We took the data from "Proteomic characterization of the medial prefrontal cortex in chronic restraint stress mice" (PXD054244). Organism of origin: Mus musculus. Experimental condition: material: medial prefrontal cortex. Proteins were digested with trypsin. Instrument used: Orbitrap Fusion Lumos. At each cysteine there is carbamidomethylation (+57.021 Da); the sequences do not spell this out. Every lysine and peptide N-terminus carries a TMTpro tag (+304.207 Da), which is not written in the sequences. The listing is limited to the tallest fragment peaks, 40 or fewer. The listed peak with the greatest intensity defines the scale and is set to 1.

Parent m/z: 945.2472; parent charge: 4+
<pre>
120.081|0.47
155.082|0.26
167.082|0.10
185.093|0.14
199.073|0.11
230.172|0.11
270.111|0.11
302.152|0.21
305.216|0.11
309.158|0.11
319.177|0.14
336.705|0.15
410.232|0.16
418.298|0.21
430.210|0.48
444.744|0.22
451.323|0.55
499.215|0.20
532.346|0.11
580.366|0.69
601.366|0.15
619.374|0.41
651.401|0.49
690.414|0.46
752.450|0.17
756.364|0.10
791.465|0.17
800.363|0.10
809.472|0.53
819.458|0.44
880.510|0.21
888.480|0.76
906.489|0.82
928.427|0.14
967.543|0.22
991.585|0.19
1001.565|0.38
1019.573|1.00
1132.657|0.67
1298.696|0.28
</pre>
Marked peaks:
y1 +K 451.32
y2 +E 580.37
y3 +A 651.40
y4 +T 752.45
y5 +G 809.47
y6 +A 880.51
y7 +S 967.54
y10 +PSF 1298.70
b1 +L 418.30
b3 +GG 532.35
b4 +S 619.37
b5 +A 690.41
b6 +E 819.46
b7 +S 906.49
b8 +L 1019.57
b9 +I 1132.66
y5-H2O 791.47
b4-H2O 601.37
b7-H2O 888.48
b8-H2O 1001.57
a8 991.59
int PG 155.08
int PS-H2O 167.08
int PS 185.09
int PGF 302.15
int PGFQ 430.21
int PTQGD 499.22
F immonium 120.08
cleaved tag 305.22
Candidates:
1. LGGSAESLIPGFQPTQGDAFTTPSFSAGTAEK - firm, 99%
Modified residues: only the fixed ones
Elemental formula: C156[13C]14H263N37[15N]4O55
Calculated mass: 3776.9394 Da
Precursor mass error: +5.4 ppm
Explained intensity: 88%
Bond coverage: 16 of 31
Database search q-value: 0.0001
Protein match: AP2-associated protein kinase 1 (Aak1, Q3UHJ0)
Organism: Mus musculus
Precursor neutral mass: 3776.960 Da
Residues whose order the peaks leave open: P10-T22, P23-F25